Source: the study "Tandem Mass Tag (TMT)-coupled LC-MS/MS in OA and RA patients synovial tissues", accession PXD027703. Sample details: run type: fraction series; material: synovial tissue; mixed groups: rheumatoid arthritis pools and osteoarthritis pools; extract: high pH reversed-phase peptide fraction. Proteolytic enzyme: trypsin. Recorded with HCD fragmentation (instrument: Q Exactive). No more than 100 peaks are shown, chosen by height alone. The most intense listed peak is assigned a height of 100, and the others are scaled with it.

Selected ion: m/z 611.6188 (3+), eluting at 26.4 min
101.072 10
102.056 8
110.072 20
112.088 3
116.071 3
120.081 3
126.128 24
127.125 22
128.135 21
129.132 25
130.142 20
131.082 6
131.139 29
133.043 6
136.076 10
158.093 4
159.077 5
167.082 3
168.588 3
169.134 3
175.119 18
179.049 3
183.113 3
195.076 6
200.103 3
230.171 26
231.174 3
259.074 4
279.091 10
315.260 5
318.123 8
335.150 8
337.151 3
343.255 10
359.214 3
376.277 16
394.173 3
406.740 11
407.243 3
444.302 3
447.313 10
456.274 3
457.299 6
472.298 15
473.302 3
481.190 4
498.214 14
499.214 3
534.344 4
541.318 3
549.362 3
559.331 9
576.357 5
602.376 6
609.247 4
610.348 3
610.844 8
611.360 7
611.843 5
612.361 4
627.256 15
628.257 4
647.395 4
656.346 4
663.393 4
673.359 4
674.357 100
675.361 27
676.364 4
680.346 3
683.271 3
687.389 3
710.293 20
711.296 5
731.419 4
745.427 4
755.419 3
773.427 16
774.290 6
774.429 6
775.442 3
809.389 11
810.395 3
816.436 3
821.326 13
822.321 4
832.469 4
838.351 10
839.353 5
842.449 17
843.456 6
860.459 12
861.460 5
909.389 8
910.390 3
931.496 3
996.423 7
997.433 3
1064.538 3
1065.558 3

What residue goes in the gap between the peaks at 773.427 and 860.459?
Spacing 87.032 -> serine (S), residue mass 87.032.

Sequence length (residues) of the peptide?
It has 13 residues.

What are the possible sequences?
(tmt)-LESDVSAQM(ox)EYC(cam)R
Confidence: 0.99

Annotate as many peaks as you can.
674.357 b4+
131.139 reporter
675.361 b4+ 13C
230.171 tag ion
129.132 reporter
126.128 reporter
127.125 reporter
128.135 reporter
710.293 y5-CH4SO+
130.142 reporter
175.119 y1+
842.449 b6-H2O+
773.427 b5+
627.256 y4+
472.298 b2+
498.214 y3+
860.459 b6+
838.351 y6-CH4SO+
136.076 immonium Y
343.255 b1+
101.072 immonium Q
559.331 b3+
335.150 y2+
318.123 y2-NH3+
909.389 y7-CH4SO+
102.056 immonium E
996.423 y8-CH4SO+
131.082 internal SA-CO
133.043 immonium C(cam)
774.290 y5+
843.456 b6-H2O+ 13C
774.429 b5+ 13C
711.296 y5-CH4SO+ 13C
159.077 internal SA
839.353 y6-CH4SO+ 13C
315.260 a1+
861.460 b6+ 13C
609.247 y4-H2O+
676.364 b4+ 13C2
745.427 a5+
628.257 y4+ 13C
832.469 a6+
481.190 y3-NH3+
158.093 y1-NH3+
656.346 b4-H2O+
910.390 y7-CH4SO+ 13C
541.318 b3-H2O+
931.496 b7+
499.214 y3+ 13C
755.419 b5-H2O+
200.103 internal AQ
997.433 y8-CH4SO+ 13C
112.088 immonium R-NH3
231.174 tag ion 13C
473.302 b2+ 13C
444.302 a2+

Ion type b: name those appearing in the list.
b1, b2, b3, b4, b5, b6 and b7.

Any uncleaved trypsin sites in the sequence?
No.

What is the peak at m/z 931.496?
Ion b7+ is the peak at m/z 931.496: the first 7 residues (LESDVSA), charge 1+.